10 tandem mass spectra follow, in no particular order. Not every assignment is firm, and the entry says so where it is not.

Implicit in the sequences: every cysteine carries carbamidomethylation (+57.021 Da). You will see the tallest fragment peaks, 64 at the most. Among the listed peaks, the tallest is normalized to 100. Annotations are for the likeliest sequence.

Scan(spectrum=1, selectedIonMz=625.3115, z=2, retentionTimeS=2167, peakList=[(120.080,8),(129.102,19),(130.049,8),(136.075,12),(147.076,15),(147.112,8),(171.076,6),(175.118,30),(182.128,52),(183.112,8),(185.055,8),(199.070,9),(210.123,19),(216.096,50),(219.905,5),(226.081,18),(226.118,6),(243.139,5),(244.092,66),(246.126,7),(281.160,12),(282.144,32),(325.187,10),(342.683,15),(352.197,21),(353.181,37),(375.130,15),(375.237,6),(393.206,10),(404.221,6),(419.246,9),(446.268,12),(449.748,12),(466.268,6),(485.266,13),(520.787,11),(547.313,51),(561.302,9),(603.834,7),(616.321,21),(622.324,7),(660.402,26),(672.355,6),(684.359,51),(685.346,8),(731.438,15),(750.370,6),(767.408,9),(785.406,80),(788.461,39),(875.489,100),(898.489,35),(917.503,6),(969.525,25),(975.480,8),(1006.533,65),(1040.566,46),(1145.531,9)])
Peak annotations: 175.12: y1 +R | 446.27: y4 +GLT | 547.31: y5 +T | 660.40: y6 +L | 731.44: y7 +A | 788.46: y8 +G | 875.49: y9 +S | 1006.53: y10 +M | 244.09: b2 +NE | 375.13: b3 +M | 226.08: b2-H2O | 216.10: a2
Leading candidate: NEMSGALTGLTR
Conf.: high
PTMs: none
Elemental formula: C50H88N16O19S
Bonds covered: 8 of 11
Protein match: Threonine--tRNA ligase, cytoplasmic (tars-1, P52709)
Organism: Caenorhabditis elegans
Observed mass: 1248.608 Da

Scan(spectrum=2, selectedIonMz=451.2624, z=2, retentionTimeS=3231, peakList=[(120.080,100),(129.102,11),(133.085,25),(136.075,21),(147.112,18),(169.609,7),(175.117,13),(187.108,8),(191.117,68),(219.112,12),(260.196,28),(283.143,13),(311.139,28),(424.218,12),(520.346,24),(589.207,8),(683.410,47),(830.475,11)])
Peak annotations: 147.11: y1 +K | 260.20: y2 +L | 520.35: y4 +FL | 683.41: y5 +Y | 830.48: y6 +F | 219.11: b2 +AF | 129.10: y1-H2O | 191.12: a2 | 283.14: int. FY-CO | 311.14: int. FY | 424.22: int. YFL | 120.08: imm F | 136.08: imm Y
Leading candidate: AFYFLLK
Conf.: high
PTMs: none
Elemental formula: C48H68N8O9
Bonds covered: 5 of 6
Protein match: Putative RNA-binding protein EEED8.10 (fbxl-3, Q09299)
Organism: Caenorhabditis elegans
Observed mass: 900.510 Da

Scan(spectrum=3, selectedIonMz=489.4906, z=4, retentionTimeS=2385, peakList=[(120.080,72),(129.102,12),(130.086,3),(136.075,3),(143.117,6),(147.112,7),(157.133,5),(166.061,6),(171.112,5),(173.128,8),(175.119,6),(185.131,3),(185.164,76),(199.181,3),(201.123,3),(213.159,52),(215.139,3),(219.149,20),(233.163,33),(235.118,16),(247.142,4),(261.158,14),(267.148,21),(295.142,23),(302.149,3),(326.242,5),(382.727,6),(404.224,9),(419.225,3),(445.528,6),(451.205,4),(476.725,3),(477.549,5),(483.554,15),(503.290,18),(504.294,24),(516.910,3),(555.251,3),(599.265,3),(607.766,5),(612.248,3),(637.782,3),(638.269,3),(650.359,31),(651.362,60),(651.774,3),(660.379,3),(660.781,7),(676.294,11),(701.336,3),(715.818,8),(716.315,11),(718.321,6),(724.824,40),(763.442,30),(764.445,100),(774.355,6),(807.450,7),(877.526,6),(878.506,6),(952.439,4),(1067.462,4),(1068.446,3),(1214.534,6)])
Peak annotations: 147.11: y1 +K | 701.34: y6 | 952.44: y8 +HN | 476.73: y8++ | 1067.46: y9 +D | 1214.53: y10 +F | 607.77: y10++ | 676.29: y11++ +H | 451.21: y11+++ | 724.82: y12++ +P | 483.55: y12+++ | 774.36: y13++ +V | 261.16: b2 +IF | 129.10: y1-H2O | 130.09: y1-NH3 | 267.15: y2-NH3 | 599.27: y10-NH3++ | 715.82: y12-H2O++ | 716.32: y12-NH3++ | 233.16: a2 | 120.08: imm F
Leading candidate: IFFVPHFDHNCLSGHK
Conf.: high
PTMs: only the fixed ones
Elemental formula: C91H127N25O22S
Bonds covered: 9 of 15
Protein match: Fatty acid synthase (fasn-1, P91871)
Organism: Caenorhabditis elegans
Observed mass: 1953.933 Da

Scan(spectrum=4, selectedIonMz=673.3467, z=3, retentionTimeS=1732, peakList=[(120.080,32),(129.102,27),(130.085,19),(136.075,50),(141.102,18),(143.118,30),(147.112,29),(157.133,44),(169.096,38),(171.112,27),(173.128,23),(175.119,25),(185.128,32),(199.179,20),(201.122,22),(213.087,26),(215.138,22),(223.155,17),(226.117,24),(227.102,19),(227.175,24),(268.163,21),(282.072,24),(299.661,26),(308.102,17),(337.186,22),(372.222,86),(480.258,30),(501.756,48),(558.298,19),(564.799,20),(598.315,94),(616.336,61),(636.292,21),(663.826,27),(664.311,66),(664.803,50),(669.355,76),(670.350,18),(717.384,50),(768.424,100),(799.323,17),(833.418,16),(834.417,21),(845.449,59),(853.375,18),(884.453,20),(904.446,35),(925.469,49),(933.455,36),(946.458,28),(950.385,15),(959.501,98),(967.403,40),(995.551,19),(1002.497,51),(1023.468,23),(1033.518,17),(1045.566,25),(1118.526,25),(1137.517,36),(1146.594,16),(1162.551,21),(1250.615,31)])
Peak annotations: 147.11: y1 +K | 372.22: y3 +PQ | 598.32: y5 +PE | 299.66: y5++ | 669.36: y6 +A | 768.42: y7 +V | 995.55: y9 +NI | 171.11: b2 +VA | 268.16: b3 +P | 1023.47: b11 | 1137.52: b12 +N | 129.10: y1-H2O | 130.09: y1-NH3 | 143.12: a2 | 337.19: int. APAP
Leading candidate: VAPAPASGNEENIVAPEPQK
Conf.: fairly high
PTMs: none
Elemental formula: C87H140N24O31
Bonds covered: 9 of 19
Protein match: Sister chromatid cohesion protein DCC1 (dscc-1, O44992)
Organism: Caenorhabditis elegans
Observed mass: 2017.018 Da

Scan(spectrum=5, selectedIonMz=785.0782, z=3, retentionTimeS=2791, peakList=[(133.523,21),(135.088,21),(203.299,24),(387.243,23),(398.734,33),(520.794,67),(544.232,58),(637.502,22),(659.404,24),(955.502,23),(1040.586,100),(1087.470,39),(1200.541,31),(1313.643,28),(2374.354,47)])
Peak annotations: 659.40: y7 | 398.73: y8++ +H | 1040.59: y10 +PF | 520.79: y10++ | 544.23: b9++ | 1200.54: b10 +L
Leading candidate: RSEDQLDNELLPFHGAIVTAK
Conf.: fairly high
PTMs: none
Elemental formula: C103H165N29O34
Bonds covered: 5 of 20
Protein match: Exosome complex component CSL4 homolog (exos-1, Q9XXD2)
Organism: Caenorhabditis elegans
Observed mass: 2352.213 Da

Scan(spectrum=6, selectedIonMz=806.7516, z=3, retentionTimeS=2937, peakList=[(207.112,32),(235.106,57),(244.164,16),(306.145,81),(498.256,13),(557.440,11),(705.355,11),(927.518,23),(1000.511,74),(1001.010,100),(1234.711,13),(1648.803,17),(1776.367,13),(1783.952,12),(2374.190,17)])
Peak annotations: 244.16: y2 +PK | 927.52: y9 | 1000.51: y20++ | 235.11: b2 +SF | 306.15: b3 +A | 207.11: a2 | 498.26: int. PTLAD | 1001.01: y20++ isotope
Leading candidate: SFAIPTLADEGSSSKPASSLDLPK
Conf.: low
Observed mass: 2417.233 Da

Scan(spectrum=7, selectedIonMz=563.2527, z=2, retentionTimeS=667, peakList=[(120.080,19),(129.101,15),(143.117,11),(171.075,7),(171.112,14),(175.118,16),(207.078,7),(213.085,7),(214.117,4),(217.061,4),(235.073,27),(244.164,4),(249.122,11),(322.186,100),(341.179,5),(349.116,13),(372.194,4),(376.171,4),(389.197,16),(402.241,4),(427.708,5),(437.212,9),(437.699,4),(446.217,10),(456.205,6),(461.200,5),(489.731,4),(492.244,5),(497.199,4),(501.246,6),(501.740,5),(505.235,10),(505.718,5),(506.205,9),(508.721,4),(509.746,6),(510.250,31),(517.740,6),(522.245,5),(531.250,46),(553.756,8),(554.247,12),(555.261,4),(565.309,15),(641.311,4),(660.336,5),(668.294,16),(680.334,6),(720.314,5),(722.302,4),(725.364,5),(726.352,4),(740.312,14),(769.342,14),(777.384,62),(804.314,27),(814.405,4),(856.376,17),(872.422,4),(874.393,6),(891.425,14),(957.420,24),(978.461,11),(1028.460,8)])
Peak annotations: 175.12: y1 +R | 322.19: y2 +F | 437.21: y3 +D | 565.31: y4 +K | 680.33: y5 +D | 777.38: y6 +P | 389.20: y6++ | 891.43: y7 +N | 446.22: y7++ | 978.46: y8 +S | 489.73: y8++ | 235.07: b2 +M(ox)S | 349.12: b3 +N | 804.31: b7 | 874.39: y7-NH3 | 437.70: y7-NH3++ | 171.08: b2-CH4SO | 217.06: b2-H2O | 497.20: b5-CH4SO | 740.31: b7-CH4SO | 207.08: a2 | 531.25: precursor-CH4SO++ | 554.25: precursor-H2O++ | 213.09: int. PD | 341.18: int. PDK | 456.21: int. PDKD | 120.08: imm F
Leading candidate: M(ox)SNPDKDFR
Conf.: high
PTMs: oxidation on M1
Elemental formula: C46H72N14O17S
Bonds covered: 8 of 8
Protein match: Cullin-associated NEDD8-dissociated protein 1 (cand-1, G5ED41)
Organism: Caenorhabditis elegans
Observed mass: 1124.491 Da

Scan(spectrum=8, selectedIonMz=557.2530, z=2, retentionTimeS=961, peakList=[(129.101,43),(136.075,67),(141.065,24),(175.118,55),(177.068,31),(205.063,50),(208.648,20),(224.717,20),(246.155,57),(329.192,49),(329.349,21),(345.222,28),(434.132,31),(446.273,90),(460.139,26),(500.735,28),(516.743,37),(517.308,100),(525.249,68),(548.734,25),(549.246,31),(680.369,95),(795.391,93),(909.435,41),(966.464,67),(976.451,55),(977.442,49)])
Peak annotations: 175.12: y1 +R | 246.16: y2 +A | 345.22: y3 +V | 446.27: y4 +T | 517.31: y5 +A | 680.37: y6 +Y | 795.39: y7 +D | 909.44: y8 +N | 966.46: y9 +G | 205.06: b2 +M(ox)G | 434.13: b4 +ND | 141.07: b2-CH4SO | 177.07: a2 | 525.25: precursor-CH4SO++ | 548.73: precursor-NH3++ | 136.08: imm Y
Leading candidate: M(ox)GNDYATVAR
Conf.: high
PTMs: oxidation on M1
Elemental formula: C45H72N14O17S
Bonds covered: 9 of 9
Protein match: Mitochondrial import inner membrane translocase subunit Tim29 (CELE_R04F11.5, Q8WQD7)
Organism: Caenorhabditis elegans
Observed mass: 1112.491 Da

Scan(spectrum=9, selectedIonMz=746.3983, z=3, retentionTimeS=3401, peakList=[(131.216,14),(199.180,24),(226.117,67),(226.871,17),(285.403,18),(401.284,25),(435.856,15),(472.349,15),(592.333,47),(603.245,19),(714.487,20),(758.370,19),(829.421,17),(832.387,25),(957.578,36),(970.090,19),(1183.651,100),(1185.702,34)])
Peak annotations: 401.28: y3 +ILR | 714.49: y6 +SIL | 957.58: y8 +NE | 1183.65: y10 +PE | 592.33: y10++ | 758.37: b6 | 829.42: b7 +A | 199.18: a2 | 226.12: int. PQ
Leading candidate: LLCEELAPQPENESILILR
Conf.: fairly high
PTMs: only the fixed ones
Elemental formula: C98H165N25O32S
Bonds covered: 6 of 18
Protein match: Dot/Icm T4SS effector (CELE_R05H10.3, G5EDL4)
Organism: Caenorhabditis elegans
Observed mass: 2236.173 Da

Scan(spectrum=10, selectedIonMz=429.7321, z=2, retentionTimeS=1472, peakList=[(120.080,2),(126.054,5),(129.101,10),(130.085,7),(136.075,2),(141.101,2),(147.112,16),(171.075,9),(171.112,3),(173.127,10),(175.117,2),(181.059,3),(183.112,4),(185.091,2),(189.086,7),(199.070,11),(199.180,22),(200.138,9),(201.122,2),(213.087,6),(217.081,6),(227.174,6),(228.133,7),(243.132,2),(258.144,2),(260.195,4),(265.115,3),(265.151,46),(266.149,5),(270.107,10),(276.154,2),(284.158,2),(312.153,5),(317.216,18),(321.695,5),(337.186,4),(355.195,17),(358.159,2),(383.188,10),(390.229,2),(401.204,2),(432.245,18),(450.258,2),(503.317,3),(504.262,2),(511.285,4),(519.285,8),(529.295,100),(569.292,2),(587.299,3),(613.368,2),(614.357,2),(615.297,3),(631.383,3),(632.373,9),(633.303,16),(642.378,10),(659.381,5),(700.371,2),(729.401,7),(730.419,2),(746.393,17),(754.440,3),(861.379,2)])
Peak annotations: 147.11: y1 +K | 260.20: y2 +I | 317.22: y3 +G | 432.25: y4 +D | 529.30: y5 +P | 265.15: y5++ | 642.38: y6 +L | 321.70: y6++ | 217.08: b2 +ES | 129.10: y1-H2O | 130.09: y1-NH3 | 511.29: y5-H2O | 199.07: b2-H2O | 312.15: b3-H2O | 189.09: a2 | 171.11: int. GI | 173.13: int. SL-CO | 183.11: int. SL-H2O | 185.09: int. PD-CO | 201.12: int. SL | 213.09: int. PD | 270.11: int. PDG | 383.19: int. LPDG
Leading candidate: ESLPDGIK
Conf.: high
PTMs: none
Elemental formula: C37H63N9O14
Bonds covered: 6 of 7
Protein match: Adenosylhomocysteinase (ahcy-1, P27604)
Organism: Caenorhabditis elegans
Observed mass: 857.450 Da

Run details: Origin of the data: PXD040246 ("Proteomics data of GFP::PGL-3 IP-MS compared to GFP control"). organism=Caenorhabditis elegans. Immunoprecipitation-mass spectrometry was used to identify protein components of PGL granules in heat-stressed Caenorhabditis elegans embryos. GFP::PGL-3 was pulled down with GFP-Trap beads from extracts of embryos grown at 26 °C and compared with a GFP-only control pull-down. Recorded for this sample: material: embryos; treatment: heat stress (26 °C); extract: GFP-Trap immunoprecipitation. Cleavage enzyme: trypsin. Fragmentation: HCD; instrument: Orbitrap Exploris 480.